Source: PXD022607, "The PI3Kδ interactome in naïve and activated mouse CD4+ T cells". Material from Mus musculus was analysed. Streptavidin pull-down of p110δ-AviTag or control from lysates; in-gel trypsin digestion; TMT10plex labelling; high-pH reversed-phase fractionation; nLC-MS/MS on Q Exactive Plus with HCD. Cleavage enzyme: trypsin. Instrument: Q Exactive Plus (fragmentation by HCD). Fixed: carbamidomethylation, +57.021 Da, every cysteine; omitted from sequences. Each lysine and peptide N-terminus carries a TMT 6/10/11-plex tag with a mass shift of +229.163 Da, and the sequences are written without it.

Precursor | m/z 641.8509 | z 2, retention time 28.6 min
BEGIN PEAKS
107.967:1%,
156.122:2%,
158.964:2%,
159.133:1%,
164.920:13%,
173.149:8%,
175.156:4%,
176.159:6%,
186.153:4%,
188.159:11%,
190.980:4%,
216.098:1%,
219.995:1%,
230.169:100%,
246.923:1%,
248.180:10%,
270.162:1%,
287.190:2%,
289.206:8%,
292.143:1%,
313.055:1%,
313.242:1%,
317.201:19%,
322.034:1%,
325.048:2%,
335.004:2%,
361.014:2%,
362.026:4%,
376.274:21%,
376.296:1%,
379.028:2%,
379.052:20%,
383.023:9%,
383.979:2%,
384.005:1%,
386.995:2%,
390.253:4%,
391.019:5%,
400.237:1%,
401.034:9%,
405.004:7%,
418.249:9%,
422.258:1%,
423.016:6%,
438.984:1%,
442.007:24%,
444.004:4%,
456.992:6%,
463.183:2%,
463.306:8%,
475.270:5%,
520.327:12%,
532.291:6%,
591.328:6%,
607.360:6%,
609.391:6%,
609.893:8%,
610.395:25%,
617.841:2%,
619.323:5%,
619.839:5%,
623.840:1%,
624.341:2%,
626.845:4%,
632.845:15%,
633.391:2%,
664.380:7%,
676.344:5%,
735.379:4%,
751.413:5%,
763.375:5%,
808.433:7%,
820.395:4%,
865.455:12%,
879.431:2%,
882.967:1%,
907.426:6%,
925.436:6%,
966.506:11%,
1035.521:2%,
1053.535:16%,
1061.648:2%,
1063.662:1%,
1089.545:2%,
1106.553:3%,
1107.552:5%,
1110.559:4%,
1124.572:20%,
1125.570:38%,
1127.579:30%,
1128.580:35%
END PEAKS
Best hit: STGGSGSGSK
ID confidence: high, 99%
Next best: none found
Calculated monoisotopic mass: 1281.6930 Da; Explained intensity: 42%; Backbone bonds with an ion: 9 of 9; Protein: DnaJ homolog subfamily C member 2 (Dnajc2, P54103); Precursor neutral mass: 1281.687 Da
Annotation: 216.098 is int(TGG), 230.169 is tag ion, 289.206 is a1, 317.201 is b1, 376.274 is y1, 390.253 is a2, 400.237 is b2-H2O, 418.249 is b2, 463.306 is y2, 475.270 is b3, 520.327 is y3, 532.291 is b4, 591.328 is a5, 607.360 is y4, 619.323 is b5, 632.845 is precursor-H2O^2, 664.380 is y5, 676.344 is b6, 735.379 is a7, 751.413 is y6, 763.375 is b7, 808.433 is y7, 820.395 is b8, 865.455 is y8, 879.431 is a9, 907.426 is b9, 966.506 is y9